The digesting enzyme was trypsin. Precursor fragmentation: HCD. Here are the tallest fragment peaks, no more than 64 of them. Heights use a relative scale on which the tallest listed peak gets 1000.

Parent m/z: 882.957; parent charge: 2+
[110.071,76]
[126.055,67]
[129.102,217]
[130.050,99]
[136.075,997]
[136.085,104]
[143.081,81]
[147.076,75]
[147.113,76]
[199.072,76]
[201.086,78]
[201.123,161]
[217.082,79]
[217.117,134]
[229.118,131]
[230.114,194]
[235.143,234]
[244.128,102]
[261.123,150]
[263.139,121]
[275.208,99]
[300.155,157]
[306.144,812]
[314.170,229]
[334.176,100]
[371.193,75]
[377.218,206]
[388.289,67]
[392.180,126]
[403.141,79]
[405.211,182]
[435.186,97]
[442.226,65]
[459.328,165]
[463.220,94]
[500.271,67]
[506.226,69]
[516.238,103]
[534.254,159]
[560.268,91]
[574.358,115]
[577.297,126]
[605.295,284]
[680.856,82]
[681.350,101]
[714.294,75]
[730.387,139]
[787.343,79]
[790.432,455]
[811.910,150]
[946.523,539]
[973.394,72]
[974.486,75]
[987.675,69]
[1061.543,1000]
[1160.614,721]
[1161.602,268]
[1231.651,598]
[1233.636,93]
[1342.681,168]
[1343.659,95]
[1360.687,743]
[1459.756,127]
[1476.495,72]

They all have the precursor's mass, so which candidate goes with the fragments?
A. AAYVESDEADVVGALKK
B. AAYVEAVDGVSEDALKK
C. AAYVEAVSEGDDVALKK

B, namely AAYVEAVDGVSEDALKK. Ion types: b and y; matched: 14 for A, 20 for B and 17 for C.

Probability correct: 99%
Marked peaks: y1 +K (147.113); y2 +K (275.208); y3 +L (388.289); y4 +A (459.328); y5 +D (574.358); y7 +SE (790.432); y9 +GV (946.523); y10 +D (1061.543); y11 +V (1160.614); y12 +A (1231.651); y13 +E (1360.687); y13++ (680.856); y14 +V (1459.756); y14++ (730.387); y15++ +Y (811.910); b2 +AA (143.081); b3 +Y (306.144); b4 +V (405.211); b5 +E (534.254); b6 +A (605.295); y1-H2O (129.102); y13-H2O (1342.681); y13-NH3 (1343.659); b5-H2O (516.238); a4 (377.218); a6 (577.297); internal-SE-H2O (199.072); internal-EA (201.086); internal-VE-CO (201.123); internal-SE (217.082); internal-VE (229.118); internal-YV-CO (235.143); internal-GVS (244.128); internal-YV (263.139); internal-VEA (300.155); internal-AYV (334.176); internal-VDGV (371.193); internal-YVE (392.180); internal-AYVE (463.220); Imm-Y (136.075)